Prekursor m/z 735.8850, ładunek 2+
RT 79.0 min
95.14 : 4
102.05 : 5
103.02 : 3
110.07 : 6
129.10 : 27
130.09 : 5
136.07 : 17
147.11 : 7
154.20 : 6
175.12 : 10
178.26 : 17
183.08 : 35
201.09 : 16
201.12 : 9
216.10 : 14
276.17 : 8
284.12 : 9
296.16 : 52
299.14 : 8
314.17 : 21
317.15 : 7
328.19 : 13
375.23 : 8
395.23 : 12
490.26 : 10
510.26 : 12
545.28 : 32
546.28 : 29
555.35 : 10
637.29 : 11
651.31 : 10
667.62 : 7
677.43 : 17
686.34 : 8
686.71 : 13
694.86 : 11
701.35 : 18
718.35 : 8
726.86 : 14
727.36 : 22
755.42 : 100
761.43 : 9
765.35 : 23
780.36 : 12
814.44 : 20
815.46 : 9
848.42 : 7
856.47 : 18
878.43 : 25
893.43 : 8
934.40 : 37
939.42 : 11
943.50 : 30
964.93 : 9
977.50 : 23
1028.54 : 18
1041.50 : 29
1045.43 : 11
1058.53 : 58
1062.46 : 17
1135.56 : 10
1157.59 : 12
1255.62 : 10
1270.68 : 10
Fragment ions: y1 = 175.12, y3 = 375.23, y4 = 490.26, y5 = 637.29, y6 = 765.35, y7 = 878.43, y8 = 1041.50, y10 = 1255.62, y6-64 = 701.35, y7-64 = 814.44, y8-64 = 977.50, parent-17^2 = 727.36, imm Y = 136.07
Call: KSTLYLQM(+15.99)DSLR
ID confidence: confident, 98%
Other candidates: none
Modified residues: oxidation on M8
Molecular formula: C63H107N17O21S
Calculated mass: 1469.7548 Da
Cleavages seen: 8 of 11
Order not shown by the fragments: K1-S2, T3-L4, S10-L11

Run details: Recorded for this sample: organism: Saccharomyces cerevisiae. The digestion used trypsin. MS/MS fragmentation: HCD.